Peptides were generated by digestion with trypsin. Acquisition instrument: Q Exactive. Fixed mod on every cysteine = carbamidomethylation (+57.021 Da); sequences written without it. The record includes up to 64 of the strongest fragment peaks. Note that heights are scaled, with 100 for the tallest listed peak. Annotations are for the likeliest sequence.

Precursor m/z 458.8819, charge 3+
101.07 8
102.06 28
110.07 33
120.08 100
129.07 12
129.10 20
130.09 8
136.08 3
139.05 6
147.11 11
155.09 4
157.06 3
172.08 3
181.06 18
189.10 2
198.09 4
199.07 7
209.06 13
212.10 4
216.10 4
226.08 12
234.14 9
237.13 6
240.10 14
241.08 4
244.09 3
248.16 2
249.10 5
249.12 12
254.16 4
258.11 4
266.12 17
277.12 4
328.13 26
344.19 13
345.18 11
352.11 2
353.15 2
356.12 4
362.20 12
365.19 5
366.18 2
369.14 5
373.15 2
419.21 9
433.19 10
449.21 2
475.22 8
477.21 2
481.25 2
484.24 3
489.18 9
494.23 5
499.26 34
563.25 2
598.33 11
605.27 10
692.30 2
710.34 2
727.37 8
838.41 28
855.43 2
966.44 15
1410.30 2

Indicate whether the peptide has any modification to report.
No modification to report.

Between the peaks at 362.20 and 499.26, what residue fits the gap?
That is a gap of 137.06, so it matches histidine (H) (residue mass 137.06).

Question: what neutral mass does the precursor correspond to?
1373.624 Da, found by subtracting 1.00728 from the m/z and multiplying the difference by 3.

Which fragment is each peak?
147.11 y1 +K; 234.14 y2 +S; 362.20 y3 +Q; 499.26 y4 +H; 598.33 y5 +V; 727.37 y6 +E; 855.43 y7 +Q; 244.09 b2 +EN; 129.10 y1-18; 130.09 y1-17; 344.19 y3-18; 345.18 y3-17; 481.25 y4-18; 838.41 y7-17; 419.21 y7-18^2; 226.08 b2-18; 373.15 b3-18; 102.06 a1; 216.10 a2; 237.13 int(VH); 240.10 int(EQ-18); 249.12 int(FE-28); 258.11 int(EQ); 266.12 int(HQ); 277.12 int(FE); 353.15 int(HQS); 365.19 int(VHQ); 366.18 int(EVH); 494.23 int(QEVH); 101.07 immonium Q; 110.07 immonium H; 120.08 immonium F

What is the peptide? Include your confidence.
ENFEQEVHQSK
Certainty: 99%
Alternatives: none close

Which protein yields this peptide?
Thioredoxin (trxA, S5ZZK6, Treponema pedis), residues 7 to 17.